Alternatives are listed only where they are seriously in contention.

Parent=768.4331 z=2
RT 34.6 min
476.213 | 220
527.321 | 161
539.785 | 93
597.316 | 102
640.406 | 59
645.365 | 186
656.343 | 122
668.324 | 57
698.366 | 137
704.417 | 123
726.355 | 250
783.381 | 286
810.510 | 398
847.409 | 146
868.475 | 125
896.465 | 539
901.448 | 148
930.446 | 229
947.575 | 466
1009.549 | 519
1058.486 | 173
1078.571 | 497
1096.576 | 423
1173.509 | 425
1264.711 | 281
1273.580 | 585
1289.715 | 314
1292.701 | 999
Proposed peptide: FVNDLHGLISPVPK, 99%
PTMs: none
Molecular formula: C72H114N18O19
Precursor mass error: +0.6 ppm
Matched intensity: 75%
Bond coverage: 10 of 13
Observed mass: 1534.852 Da
Peak annotations: b12 = 1292.701, b8 = 896.465, b9 = 1009.549, b10-H2O = 1078.571, y9 = 947.575, b10 = 1096.576, y8 = 810.510, y12 = 1289.715, b7 = 783.381, a12 = 1264.711, b6 = 726.355, b4 = 476.213, y12++ = 645.365, y5 = 527.321, a6 = 698.366, a8 = 868.475, b11++ = 597.316, b10-H2O++ = 539.785, y6 = 640.406

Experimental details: The origin of the sample is Arabidopsis thaliana. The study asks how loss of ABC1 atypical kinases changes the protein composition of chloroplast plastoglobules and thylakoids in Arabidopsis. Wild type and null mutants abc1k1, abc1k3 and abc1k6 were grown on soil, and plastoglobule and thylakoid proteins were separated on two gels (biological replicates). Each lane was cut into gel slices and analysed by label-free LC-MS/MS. The sample: strain: Col-0; time: 2.5 weeks growth; medium: soil, 16 hour photoperiod. Digested with trypsin. Instrument | Q Exactive.